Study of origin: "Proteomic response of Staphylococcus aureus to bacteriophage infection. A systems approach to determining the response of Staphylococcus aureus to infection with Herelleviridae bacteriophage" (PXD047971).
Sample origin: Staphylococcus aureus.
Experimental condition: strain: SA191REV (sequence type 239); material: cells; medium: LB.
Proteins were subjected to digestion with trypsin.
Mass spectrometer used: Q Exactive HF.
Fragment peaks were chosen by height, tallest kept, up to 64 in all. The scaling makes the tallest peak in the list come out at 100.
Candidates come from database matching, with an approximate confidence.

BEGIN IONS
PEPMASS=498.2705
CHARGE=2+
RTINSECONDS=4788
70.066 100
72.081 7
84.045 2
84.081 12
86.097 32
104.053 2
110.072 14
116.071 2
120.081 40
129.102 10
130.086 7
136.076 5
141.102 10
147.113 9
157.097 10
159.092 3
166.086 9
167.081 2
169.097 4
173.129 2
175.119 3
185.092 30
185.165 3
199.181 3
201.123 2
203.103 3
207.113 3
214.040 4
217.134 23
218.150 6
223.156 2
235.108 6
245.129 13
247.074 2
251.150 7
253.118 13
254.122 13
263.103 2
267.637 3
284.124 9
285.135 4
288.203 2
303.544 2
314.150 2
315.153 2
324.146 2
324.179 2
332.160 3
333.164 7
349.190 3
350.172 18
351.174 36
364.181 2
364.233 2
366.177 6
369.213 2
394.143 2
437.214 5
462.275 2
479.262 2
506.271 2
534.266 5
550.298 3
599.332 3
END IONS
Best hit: PADIHLMAK - 90%
Mods: none
Matched intensity: 47%
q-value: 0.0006
Protein match: Methionine--tRNA ligase (metG, P67578)
Species: Staphylococcus aureus
Neutral mass: 994.526 Da
Peptide ends: one end was not made by the enzyme
Order taken from the database: P1-A2
Labelled peaks:
70.066 → imm P
86.097 → imm L/I
110.072 → imm H
84.081 → imm K-NH3
129.102 → y1-H2O
141.102 → a2
147.113 → y1
284.124 → b3
130.086 → y1-NH3
366.177 → internal DIH
218.150 → y2
534.266 → b5
437.214 → internal ADIH
169.097 → b2
267.637 → b5++
332.160 → y3-NH3
349.190 → y3
599.332 → y5
364.233 → internal IHL
201.123 → y2-NH3
104.053 → imm M
462.275 → y4
479.262 → internal DIHL
506.271 → a5
324.179 → b6++